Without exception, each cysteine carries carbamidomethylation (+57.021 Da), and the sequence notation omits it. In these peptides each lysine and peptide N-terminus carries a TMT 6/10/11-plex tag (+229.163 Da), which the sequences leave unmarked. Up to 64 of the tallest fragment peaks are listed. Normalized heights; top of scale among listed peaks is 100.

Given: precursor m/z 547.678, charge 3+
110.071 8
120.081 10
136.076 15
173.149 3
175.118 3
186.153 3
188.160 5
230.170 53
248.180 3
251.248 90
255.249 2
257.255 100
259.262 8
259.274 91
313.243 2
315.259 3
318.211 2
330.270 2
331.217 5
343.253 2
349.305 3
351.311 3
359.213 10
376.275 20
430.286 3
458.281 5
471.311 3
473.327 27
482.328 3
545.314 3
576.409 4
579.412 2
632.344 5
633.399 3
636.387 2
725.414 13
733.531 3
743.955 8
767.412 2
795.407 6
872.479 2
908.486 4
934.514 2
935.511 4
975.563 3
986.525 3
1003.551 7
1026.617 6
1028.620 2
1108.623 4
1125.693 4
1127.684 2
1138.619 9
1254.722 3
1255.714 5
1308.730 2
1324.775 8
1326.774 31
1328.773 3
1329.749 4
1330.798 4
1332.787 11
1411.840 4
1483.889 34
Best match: EVSSYLKK, probability 0.90
PTMs: only the fixed ones
Calculated mass: 1640.0117 Da
Explained intensity: 19%
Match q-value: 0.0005
Precursor neutral mass: 1640.012 Da
Residues the ladder does not order: none
Matched peaks: 376.275 (y1); 733.531 (y2); 359.213 (b1); 458.281 (b2); 545.314 (b3); 632.344 (b4); 795.407 (b5); 908.486 (b6); 633.399 (y7-NH3++); 331.217 (a1); 430.286 (a2); 767.412 (a5); 136.076 (imm. Y); 230.170 (tag ion)

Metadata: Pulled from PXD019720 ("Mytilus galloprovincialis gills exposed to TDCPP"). In terms of species, the sample is from Mytilus galloprovincialis. Recorded for this sample: run type: fraction series; material: gills; mixed conditions: control, solvent control (acetone) and TDCPP 10 µg/L at 7 and 28 days; extract: high pH reversed-phase peptide fraction; fraction: fraction 6. Peptides were generated by digestion with trypsin. Acquisition instrument: LTQ Orbitrap Elite.